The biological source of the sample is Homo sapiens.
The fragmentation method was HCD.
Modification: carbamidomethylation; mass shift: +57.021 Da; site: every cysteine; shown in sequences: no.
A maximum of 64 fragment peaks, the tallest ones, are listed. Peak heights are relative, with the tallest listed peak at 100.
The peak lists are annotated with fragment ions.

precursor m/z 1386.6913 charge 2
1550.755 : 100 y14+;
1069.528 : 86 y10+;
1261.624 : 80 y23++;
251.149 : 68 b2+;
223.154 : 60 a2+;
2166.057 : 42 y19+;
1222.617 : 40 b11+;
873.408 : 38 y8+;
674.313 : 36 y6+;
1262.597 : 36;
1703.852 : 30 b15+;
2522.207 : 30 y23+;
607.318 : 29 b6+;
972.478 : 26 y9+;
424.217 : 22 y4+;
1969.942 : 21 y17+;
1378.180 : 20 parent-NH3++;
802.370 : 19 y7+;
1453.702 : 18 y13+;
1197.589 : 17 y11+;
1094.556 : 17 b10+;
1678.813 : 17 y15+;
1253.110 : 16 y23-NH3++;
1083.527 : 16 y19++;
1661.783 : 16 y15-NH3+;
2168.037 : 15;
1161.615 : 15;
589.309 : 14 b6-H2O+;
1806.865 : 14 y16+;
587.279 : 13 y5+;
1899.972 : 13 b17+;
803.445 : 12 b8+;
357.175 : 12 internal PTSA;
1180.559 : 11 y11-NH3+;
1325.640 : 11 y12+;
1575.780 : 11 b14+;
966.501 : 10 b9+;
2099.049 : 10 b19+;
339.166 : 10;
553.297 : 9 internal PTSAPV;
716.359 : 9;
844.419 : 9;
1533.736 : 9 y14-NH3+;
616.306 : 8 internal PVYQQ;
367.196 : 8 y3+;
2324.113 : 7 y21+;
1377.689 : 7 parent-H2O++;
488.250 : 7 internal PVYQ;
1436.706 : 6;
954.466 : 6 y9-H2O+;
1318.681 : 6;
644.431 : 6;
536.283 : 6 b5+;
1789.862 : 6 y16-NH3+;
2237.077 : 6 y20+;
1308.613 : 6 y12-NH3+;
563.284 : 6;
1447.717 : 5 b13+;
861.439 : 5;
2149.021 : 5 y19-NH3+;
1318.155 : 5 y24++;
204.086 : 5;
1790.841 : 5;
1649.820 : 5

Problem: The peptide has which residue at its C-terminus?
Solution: Lysine, K.

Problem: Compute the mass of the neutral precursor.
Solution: The m/z less the proton mass (1.00728), all multiplied by 2, is 2771.368 Da.

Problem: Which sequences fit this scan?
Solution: HIPTSAPVYQQPQQQPVAQSYGGYK
Estimated probability: 99%
Other possibilities: none found

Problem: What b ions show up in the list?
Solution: b2, b5, b6, b8, b9, b10, b11, b13, b14, b15, b17 and b19.

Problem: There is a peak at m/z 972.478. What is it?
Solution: The ion y9+ gives the peak at m/z 972.478; it corresponds to the last 9 residues (VAQSYGGYK), charge 1+.

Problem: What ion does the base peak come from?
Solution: At m/z 1550.755: y14+, corresponding to the last 14 residues (PQQQPVAQSYGGYK), charge 1+.